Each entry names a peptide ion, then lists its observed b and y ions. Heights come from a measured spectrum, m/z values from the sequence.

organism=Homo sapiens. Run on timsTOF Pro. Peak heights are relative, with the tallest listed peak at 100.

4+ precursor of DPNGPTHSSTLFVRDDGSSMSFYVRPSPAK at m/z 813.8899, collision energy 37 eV
218.150 (41%) = y2
384.151 (14%) = b4
499.287 (31%) = y5
582.252 (54%) = b6
812.889 (41%) = b15++
814.891 (100%) = y15++
870.403 (42%) = b16++
917.520 (24%) = y8
999.989 (28%) = y18++
1064.589 (35%) = y9
1094.982 (48%) = b21++

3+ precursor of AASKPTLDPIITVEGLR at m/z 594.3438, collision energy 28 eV
345.224 (66%) = y3
394.237 (93%) = y7++
441.240 (89%) = b9++
455.261 (94%) = b5
474.267 (60%) = y4
497.782 (70%) = b10++
556.309 (8%) = b6
573.336 (98%) = y5
674.383 (76%) = y6
712.411 (18%) = y13++
784.420 (100%) = b8
787.467 (59%) = y7
881.473 (48%) = b9
900.551 (55%) = y8
994.557 (47%) = b10
997.604 (19%) = y9

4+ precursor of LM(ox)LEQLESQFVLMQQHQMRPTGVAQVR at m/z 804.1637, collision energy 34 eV
261.127 (55%) = b2
374.211 (69%) = b3
414.240 (50%) = y8++
503.253 (64%) = b4
621.840 (91%) = y11++
631.312 (63%) = b5
690.370 (77%) = y12++
730.421 (74%) = y7
744.396 (55%) = b6
754.399 (91%) = y13++
818.428 (36%) = y14++
827.473 (47%) = y8
873.439 (20%) = b7
883.949 (100%) = y15++
940.491 (93%) = y16++
960.471 (33%) = b8
986.487 (100%) = b16++
990.025 (60%) = y17++
1063.559 (65%) = y18++
1088.529 (43%) = b9
1127.588 (44%) = y19++
1171.104 (50%) = y20++
1235.626 (68%) = y21++
1356.197 (50%) = y23++

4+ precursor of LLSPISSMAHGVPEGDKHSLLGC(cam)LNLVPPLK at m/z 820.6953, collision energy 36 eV
314.207 (28%) = b3
357.250 (17%) = y3
454.302 (100%) = y4
519.276 (4%) = b10++
524.344 (24%) = b5
553.371 (12%) = y5
612.363 (39%) = y11++
780.498 (16%) = y7
780.950 (48%) = y14++
844.998 (26%) = y15++
931.022 (30%) = y17++
995.543 (7%) = y18++
1044.070 (21%) = y19++
1336.802 (4%) = y12

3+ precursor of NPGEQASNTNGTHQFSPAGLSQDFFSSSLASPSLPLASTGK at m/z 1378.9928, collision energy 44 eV
305.182 (62%) = y3
398.167 (52%) = b4
576.335 (38%) = y6
673.388 (71%) = y7
684.295 (70%) = b7
835.861 (58%) = b16++
970.557 (67%) = y10
1004.959 (54%) = b20++
1048.475 (45%) = b21++
1057.589 (58%) = y11
1128.626 (40%) = y12
1276.648 (100%) = y26++
1360.602 (38%) = b26++
1502.806 (42%) = y16
1583.211 (30%) = b31++
1583.683 (39%) = b15

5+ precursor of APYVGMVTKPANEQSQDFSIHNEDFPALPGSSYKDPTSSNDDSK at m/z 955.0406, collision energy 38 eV
234.145 (91%) = y2
332.160 (100%) = b3
349.172 (78%) = y3
431.229 (51%) = b4
488.250 (95%) = b5
597.268 (8%) = y11++
619.291 (59%) = b6
665.274 (20%) = y6
718.359 (62%) = b7
752.306 (77%) = y7
899.411 (58%) = y17++
908.930 (47%) = b17++
950.406 (49%) = y9
983.455 (53%) = y19++
1151.052 (63%) = b21++

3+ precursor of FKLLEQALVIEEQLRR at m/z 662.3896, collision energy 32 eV
276.171 (29%) = b2
389.255 (12%) = b3
444.304 (15%) = y3
472.270 (20%) = y7++
502.339 (13%) = b4
521.804 (13%) = y8++
613.864 (22%) = y10++
631.381 (13%) = b5
677.894 (18%) = y11++
701.405 (17%) = y5
742.415 (22%) = y12++
798.957 (31%) = y13++
855.499 (100%) = y14++
919.547 (20%) = y15++
943.532 (11%) = y7
1226.722 (17%) = y10

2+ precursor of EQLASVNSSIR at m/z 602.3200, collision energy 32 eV
258.108 (52%) = b2
371.193 (47%) = b3
442.230 (21%) = b4
576.310 (57%) = y5
675.378 (32%) = y6
762.410 (100%) = y7
833.448 (86%) = y8
946.532 (32%) = y9